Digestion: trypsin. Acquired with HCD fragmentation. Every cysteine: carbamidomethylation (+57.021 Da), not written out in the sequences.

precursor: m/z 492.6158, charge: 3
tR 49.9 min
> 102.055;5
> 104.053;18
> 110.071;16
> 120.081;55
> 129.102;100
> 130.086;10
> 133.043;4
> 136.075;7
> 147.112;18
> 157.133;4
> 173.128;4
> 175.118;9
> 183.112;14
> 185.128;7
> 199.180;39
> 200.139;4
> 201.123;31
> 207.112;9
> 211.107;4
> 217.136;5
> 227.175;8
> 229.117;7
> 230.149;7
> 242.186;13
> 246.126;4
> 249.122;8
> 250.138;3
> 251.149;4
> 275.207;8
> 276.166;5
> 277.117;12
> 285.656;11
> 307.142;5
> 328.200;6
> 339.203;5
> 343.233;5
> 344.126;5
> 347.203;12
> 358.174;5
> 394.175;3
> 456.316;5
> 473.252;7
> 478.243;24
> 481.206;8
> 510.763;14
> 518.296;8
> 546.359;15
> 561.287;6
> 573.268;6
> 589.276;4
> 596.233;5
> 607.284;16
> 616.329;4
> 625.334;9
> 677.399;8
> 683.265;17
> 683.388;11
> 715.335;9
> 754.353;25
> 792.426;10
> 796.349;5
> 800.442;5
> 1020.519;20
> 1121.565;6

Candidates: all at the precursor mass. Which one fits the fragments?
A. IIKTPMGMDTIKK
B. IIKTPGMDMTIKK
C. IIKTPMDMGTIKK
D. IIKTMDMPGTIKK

C (IIKTPMDMGTIKK).

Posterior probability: 99%
Annotation:
147.11,y1
275.21,y2
546.36,y5
677.40,y6
339.20,y6++
792.43,y7
1020.52,y9
510.76,y9++
1121.57,y10
561.29,y10++
625.33,y11++
227.18,b2
456.32,b4
129.10,y1-H2O
130.09,y1-NH3
616.33,y11-H2O++
199.18,a2
343.23,internal IKT
344.13,internal PMD
104.05,imm(M)